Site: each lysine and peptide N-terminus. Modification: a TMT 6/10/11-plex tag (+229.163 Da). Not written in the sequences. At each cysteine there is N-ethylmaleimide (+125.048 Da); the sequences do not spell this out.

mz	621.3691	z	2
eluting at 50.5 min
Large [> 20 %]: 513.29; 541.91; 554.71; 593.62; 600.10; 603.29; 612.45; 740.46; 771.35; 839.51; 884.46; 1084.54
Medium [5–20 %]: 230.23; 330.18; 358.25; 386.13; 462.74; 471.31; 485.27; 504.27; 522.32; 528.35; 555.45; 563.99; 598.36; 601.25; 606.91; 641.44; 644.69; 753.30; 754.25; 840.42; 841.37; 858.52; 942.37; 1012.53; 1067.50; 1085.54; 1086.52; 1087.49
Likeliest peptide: QLGLVVCR (prob. 0.99)
Elemental formula: C52[13C]4H97N14[15N]O14S
Mass error: +5.8 ppm
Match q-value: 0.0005
From protein: U6 snRNA-associated Sm-like protein LSm7 (Lsm7, Q9CQQ8)
Position in protein: 70-77
Observed mass: 1240.724 Da
Order not fixed by the main ion series: none
Marked peaks:
- a(1), 330.18
- b(1), 358.25
- y(2)-NH3 or y(6)++, 386.13
- b(2), 471.31
- y(3)-NH3, 485.27
- b(3), 528.35
- y(4), 601.25
- precursor-H2O++, 612.45
- b(4), 641.44
- b(5), 740.46
- y(6), 771.35
- b(6), 839.51
- b(6) isotope, 840.42
- y(7), 884.46
- b(7), 1067.50

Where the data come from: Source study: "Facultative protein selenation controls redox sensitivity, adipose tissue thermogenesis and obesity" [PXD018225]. This one is from Mus musculus. Tissue homogenized with TCEP and iodoacetamide or NEM alkylation, LysC/trypsin digestion, C18 SPE; nanoLC C18 180 min gradient, data-dependent MS/MS on Orbitrap (Fusion/Velos), some experiments with TMT SPS-MS3 quantitation. Digestion protease: trypsin. Fragmentation: CID; instrument: LTQ Orbitrap Velos. Low-resolution MS/MS; allow 0.5 m/z on fragment masses.